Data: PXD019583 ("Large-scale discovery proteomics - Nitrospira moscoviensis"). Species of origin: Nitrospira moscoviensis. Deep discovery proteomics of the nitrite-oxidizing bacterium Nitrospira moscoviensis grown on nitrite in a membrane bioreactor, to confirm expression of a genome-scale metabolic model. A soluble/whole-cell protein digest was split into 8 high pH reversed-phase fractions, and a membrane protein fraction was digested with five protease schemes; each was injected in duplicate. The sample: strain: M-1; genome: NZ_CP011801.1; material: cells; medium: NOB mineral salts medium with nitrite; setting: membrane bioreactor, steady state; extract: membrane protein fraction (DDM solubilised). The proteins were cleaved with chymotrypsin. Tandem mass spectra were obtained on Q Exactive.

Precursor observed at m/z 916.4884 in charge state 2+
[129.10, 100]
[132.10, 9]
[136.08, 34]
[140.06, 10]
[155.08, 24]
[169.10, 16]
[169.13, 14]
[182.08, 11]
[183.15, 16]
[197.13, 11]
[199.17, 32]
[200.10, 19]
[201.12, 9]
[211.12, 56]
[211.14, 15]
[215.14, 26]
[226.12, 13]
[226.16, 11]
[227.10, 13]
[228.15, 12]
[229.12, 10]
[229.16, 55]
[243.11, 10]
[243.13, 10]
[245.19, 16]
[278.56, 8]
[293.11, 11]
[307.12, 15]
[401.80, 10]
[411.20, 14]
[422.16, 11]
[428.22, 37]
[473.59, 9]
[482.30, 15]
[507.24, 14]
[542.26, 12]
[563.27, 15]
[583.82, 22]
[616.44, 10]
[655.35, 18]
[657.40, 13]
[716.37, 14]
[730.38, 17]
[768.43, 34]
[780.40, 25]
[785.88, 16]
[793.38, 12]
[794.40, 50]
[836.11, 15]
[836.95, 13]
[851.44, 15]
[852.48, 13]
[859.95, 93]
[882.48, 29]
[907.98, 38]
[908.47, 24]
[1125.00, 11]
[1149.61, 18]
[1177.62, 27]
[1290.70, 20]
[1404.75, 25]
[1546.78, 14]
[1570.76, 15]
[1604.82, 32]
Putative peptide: ARAENLLNQRYEEIL, 99%
Monoisotopic mass: 1830.9588 Da
Precursor error: +1.9 ppm
Cleavages seen: 9 of 14
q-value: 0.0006
Protein: Putative Vitamin B12 transporter BtuB (NITMOv2_1830, A0A0K2GBC1)
Protein's organism: Nitrospira moscoviensis
Order not fixed by the main ion series: A1-R2, A3-E4, Q9-R10, Y11-E13
Interpreted peaks: 211.12 b2-NH3; 794.40 b13++; 428.22 b4; 768.43 b7; 136.08 immonium Y; 1604.82 y13; 882.48 b8; 1177.62 y9; 1404.75 y11; 583.82 b10++; 1290.70 y10; 655.35 b6; 1149.61 b10-NH3; 245.19 y2; 785.88 b13-NH3++; 1570.76 b13-NH3; 411.20 b4-NH3; 542.26 b5; 228.15 b2; 422.16 YEE internal; 132.10 y1